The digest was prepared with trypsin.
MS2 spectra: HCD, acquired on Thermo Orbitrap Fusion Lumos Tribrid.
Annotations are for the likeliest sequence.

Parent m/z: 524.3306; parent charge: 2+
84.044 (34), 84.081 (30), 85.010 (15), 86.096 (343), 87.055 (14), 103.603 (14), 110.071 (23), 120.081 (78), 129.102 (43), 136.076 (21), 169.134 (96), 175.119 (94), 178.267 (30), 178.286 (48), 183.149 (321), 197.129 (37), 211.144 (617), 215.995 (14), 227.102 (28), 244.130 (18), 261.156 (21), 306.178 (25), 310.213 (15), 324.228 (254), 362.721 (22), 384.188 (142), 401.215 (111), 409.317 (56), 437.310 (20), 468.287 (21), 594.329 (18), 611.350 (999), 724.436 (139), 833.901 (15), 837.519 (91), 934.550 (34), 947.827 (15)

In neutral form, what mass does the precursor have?
1046.647 Da, i.e. (m/z − 1.00728) × 2.

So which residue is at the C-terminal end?
The residue is arginine (R).

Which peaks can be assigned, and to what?
175.12 -> y1 +R, 401.22 -> y3 +PE, 611.35 -> y5 +PI, 306.18 -> y5 2+, 724.44 -> y6 +I, 362.72 -> y6 2+, 837.52 -> y7 +L, 211.14 -> b2 +IP, 324.23 -> b3 +L, 437.31 -> b4 +I, 384.19 -> y3-NH3, 594.33 -> y5-NH3, 183.15 -> a2, 409.32 -> a4, 227.10 -> int. PE, 84.04 -> imm. E-H2O, 86.10 -> imm. L/I

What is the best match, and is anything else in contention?
IPLIPIPER
ID confidence: 0.98
Other contenders: none in contention

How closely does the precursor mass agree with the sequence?
The deviation from the calculated m/z of 524.3317 is -2.1 ppm.

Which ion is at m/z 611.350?
The ion y5 accounts for m/z 611.350: the last 5 residues (PIPER), charge 1+.